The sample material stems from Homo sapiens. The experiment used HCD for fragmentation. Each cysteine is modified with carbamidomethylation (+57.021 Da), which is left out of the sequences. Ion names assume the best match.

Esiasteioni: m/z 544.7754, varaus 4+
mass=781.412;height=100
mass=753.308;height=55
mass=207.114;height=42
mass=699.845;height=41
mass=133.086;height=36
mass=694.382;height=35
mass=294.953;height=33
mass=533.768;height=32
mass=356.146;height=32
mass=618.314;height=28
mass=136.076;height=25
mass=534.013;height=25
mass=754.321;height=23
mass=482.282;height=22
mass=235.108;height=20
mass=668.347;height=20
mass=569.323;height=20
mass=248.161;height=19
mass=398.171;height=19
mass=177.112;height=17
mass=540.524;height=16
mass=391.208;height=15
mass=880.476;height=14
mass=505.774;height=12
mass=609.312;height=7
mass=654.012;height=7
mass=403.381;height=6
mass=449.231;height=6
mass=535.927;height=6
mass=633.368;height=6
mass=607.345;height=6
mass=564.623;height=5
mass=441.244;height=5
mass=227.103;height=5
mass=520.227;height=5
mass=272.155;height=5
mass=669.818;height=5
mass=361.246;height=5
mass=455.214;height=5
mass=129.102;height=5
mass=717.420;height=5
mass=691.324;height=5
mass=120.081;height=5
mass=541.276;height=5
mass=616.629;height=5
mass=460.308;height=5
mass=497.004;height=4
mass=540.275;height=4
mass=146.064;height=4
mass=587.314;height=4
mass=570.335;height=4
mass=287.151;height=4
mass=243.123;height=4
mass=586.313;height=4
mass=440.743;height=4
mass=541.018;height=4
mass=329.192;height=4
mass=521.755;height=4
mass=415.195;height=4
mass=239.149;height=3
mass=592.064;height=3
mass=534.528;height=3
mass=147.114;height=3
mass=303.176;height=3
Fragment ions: 147.114 y(1)+, 248.161 y(2)+, 361.246 y(3)+, 460.308 y(4)+, 607.345 y(5)+, 694.382 y(6)+, 781.412 y(7)+, 391.208 y(7)++, 880.476 y(8)+, 440.743 y(8)++, 618.314 y(11)++, 699.845 y(12)++, 129.102 y(1)-H2O+, 586.313 y(11)-CH4SO++, 609.312 y(11)-H2O++, 691.324 y(12)-NH3++, 540.275 parent-H2O++++, 540.524 parent-NH3++++, 356.146 int. PEE, 398.171 int. SFY, 455.214 int. PEEV, 120.081 F immonium, 136.076 Y immonium
Shortlist:
#1 KGETKSFYPEEVSSM[+15.9949]VLTK, near certain, 99%
Molecular formula: C96H154N22O33S
Calculated monoisotopic mass: 2175.0769 Da
Mass error: -2.0 ppm
Intensity explained: 45%
Backbone bonds with an ion: 10 of 18
Protein: Heat shock cognate 71 kDa protein (HSPA8, P11142)
Location: 108-126
Precursor neutral mass: 2175.072 Da
Stretches of unproven order: K1-F7, P9-E11